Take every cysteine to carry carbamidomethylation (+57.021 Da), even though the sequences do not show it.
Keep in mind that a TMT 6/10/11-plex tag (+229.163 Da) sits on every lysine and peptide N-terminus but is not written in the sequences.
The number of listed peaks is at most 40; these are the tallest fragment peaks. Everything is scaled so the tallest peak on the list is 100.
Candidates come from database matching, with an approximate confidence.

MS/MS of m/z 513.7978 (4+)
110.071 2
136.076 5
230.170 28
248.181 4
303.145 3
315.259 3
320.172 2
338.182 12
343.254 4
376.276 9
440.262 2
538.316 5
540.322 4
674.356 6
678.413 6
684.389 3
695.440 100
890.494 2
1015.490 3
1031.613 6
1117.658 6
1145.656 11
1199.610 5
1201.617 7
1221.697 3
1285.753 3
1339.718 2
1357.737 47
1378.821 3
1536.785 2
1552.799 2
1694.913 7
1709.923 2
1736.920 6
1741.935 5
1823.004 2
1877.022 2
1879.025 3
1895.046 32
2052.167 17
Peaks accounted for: 136.076 -> imm(Y), 230.170 -> intact tag, 315.259 -> a1, 320.172 -> internal YR, 343.254 -> b1, 376.276 -> y1, 674.356 -> b4, 678.413 -> y3-NH3, 684.389 -> internal DKNP, 695.440 -> y3, 890.494 -> y5-NH3, 1031.613 -> b5, 1117.658 -> a6, 1145.656 -> b6, 1339.718 -> b8-H2O, 1357.737 -> b8, 1378.821 -> y7, 1709.923 -> y10, 2052.167 -> prec
Possible sequences:
1) ISEDKNPDYRK (very strong)
Modifications: only the fixed ones
Calculated mass: 2051.1620 Da
Error: +0.1 ppm
Bonds covered: 6 of 10
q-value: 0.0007
Protein's organism: Homo sapiens
Precursor neutral mass: 2051.162 Da
Stretches of unproven order: S2-D4, P7-D8, Y9-R10

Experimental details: Species sampled: Homo sapiens. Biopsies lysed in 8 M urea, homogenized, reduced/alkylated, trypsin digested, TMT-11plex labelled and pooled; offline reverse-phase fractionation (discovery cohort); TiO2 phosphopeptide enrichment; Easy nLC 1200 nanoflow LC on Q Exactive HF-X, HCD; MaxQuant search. Experimental condition: material: esophageal biopsy; multiplexed: Barrett's esophagus, paired adjacent normal and non-Barrett's control biopsies. Digestion of the proteins employed trypsin. The instrument in this experiment was Q Exactive HF-X. Note that fragments of known charge are reported as if singly charged.